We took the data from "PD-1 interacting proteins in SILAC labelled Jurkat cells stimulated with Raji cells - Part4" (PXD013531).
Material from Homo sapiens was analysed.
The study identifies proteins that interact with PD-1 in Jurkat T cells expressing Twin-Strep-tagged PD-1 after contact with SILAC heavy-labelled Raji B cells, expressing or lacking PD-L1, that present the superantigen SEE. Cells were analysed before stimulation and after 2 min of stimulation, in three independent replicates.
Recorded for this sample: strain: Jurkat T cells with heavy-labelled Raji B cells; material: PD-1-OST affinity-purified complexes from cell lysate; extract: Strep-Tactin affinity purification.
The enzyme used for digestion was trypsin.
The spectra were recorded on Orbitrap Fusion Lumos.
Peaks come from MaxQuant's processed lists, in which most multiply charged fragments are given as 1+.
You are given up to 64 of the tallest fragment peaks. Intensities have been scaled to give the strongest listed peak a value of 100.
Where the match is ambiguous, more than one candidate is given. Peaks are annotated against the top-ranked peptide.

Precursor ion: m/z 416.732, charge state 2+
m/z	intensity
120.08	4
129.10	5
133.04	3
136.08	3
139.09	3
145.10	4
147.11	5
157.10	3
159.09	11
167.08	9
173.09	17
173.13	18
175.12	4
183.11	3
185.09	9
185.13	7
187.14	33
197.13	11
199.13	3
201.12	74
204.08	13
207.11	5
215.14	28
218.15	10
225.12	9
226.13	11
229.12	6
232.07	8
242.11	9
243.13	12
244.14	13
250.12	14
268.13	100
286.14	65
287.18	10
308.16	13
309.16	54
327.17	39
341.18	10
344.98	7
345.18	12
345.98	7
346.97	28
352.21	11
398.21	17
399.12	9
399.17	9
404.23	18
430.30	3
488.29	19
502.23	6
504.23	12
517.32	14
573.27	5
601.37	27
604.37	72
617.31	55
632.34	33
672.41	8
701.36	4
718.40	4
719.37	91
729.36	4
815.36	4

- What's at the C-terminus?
  K, lysine.

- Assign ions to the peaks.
  147.11: y1 +K, 218.15: y2 +A, 404.23: y3 +W, 517.32: y4 +I, 632.34: y5 +D, 719.37: y6 +S, 201.12: b2 +LS, 129.10: y1-H2O, 308.16: y5-NH3^2+, 701.36: y6-H2O, 183.11: b2-H2O, 173.13: a2, 502.23: internal-SDIW, 159.09: imm(W)

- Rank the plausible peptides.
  {"LSDIWAK": "99%"}

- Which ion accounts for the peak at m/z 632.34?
  It is y5 at m/z 632.34: the last 5 residues (DIWAK), charge 1+.

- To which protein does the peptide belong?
  7-dehydrocholesterol reductase (DHCR7, Q9UBM7), residues 82 to 88.

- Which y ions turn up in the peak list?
  y1, y2, y3, y4, y5 and y6.